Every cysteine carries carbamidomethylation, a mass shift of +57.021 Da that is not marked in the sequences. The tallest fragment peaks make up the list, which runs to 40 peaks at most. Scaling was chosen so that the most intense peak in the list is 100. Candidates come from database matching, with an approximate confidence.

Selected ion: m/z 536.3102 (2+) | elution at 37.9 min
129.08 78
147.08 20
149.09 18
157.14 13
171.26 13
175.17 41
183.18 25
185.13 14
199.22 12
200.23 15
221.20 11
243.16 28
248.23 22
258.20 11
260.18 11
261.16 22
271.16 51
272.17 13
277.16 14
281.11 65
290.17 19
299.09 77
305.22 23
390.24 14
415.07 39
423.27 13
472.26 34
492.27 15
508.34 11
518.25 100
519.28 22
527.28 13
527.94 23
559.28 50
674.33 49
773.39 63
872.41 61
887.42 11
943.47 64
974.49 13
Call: KAVVDGVVER
P(correct): 99%
PTMs: none; Chemical formula: C46H82N14O15; Monoisotopic mass: 1070.6084 Da; Precursor error: -2.4 ppm; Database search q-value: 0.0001; Protein: Uncharacterized protein (SPN3US_0061, G5DEF4)
Assigned peaks: {"157.14": "y1-H2O", "175.17": "y1", "183.18": "b2-NH3", "200.23": "b2", "271.16": "a3", "281.11": "b3-H2O", "299.09": "b3", "472.26": "y9++", "527.28": "prec-H2O++", "559.28": "y5", "674.33": "y6", "773.39": "y7", "872.41": "y8", "943.47": "y9"}

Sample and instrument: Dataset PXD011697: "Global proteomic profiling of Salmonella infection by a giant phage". The sample is from Salmonella phage SPN3US. The sample: material: cells; medium: M9CA medium with glucose. The digesting enzyme was trypsin. Spectra were acquired on Orbitrap Fusion Lumos. Fragments were measured at unit resolution, so match them within 0.5 m/z.